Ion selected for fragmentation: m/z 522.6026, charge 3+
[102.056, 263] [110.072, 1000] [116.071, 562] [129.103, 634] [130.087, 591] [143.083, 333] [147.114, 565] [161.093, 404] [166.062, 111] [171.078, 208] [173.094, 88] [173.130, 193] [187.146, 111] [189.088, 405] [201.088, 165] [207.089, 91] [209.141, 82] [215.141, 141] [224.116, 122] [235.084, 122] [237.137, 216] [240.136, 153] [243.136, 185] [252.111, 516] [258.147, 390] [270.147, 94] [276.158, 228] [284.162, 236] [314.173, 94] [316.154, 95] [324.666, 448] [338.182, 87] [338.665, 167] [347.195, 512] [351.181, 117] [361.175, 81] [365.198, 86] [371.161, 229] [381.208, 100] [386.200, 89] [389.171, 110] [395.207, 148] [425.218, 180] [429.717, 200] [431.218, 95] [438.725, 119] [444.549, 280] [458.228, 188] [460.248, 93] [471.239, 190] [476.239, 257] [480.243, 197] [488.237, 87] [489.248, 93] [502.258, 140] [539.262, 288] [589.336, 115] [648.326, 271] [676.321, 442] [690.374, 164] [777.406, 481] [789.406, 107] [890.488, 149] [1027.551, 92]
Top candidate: STVHNHLSTLEAEK - 0.99
PTMs: none; Elemental formula: C66H108N20O24; Monoisotopic mass: 1564.7845 Da; Error: +0.9 ppm; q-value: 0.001; Protein match: Helix-turn-helix domain-containing protein (FQA18_09180, A0A558GAX7); Protein positions: 42-55; Organism: Haloferax volcanii; Precursor neutral mass: 1564.786 Da; Residues the ladder does not order: S1-T2, V3-H4
Interpreted peaks: 147.11 (y_1); 276.16 (y_2); 347.20 (y_3); 476.24 (y_4); 690.37 (y_6); 777.41 (y_7); 890.49 (y_8); 1027.55 (y_9); 189.09 (b_2); 425.22 (b_4); 539.26 (b_5); 676.32 (b_6); 338.67 (b_6(2+)); 789.41 (b_7); 395.21 (b_7(2+)); 438.73 (b_8(2+)); 489.25 (b_9(2+)); 129.10 (y_1-H2O); 130.09 (y_1-NH3); 258.15 (y_2-H2O); 458.23 (y_4-H2O); 171.08 (b_2-H2O); 270.15 (b_3-H2O); 386.20 (b_7-H2O(2+)); 429.72 (b_8-H2O(2+)); 480.24 (b_9-H2O(2+)); 161.09 (a_2); 648.33 (a_6); 173.09 (int. EA-CO); 187.15 (int. TL-CO); 201.09 (int. EA); 209.14 (int. VH-CO); 215.14 (int. TL); 224.12 (int. HN-CO); 237.14 (int. VH); 243.14 (int. LE); 252.11 (int. HN); 314.17 (int. LEA); 338.18 (int. TVH); 351.18 (int. VHN); 365.20 (int. NHL); 389.17 (int. HNH); 431.22 (int. STLE); 488.24 (int. VHNH); 502.26 (int. HNHL); 102.06 (immonium E); 110.07 (immonium H)

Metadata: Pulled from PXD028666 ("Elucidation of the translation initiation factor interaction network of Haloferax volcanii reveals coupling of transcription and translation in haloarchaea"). This one is from Haloferax volcanii. Recorded for this sample: material: cytoplasmic extract, nickel affinity eluate; extract: His6-tag co-affinity isolation, tryptic digest. Peptides were produced with trypsin as the protease. The instrument was LTQ Orbitrap Velos, and the fragmentation method was HCD.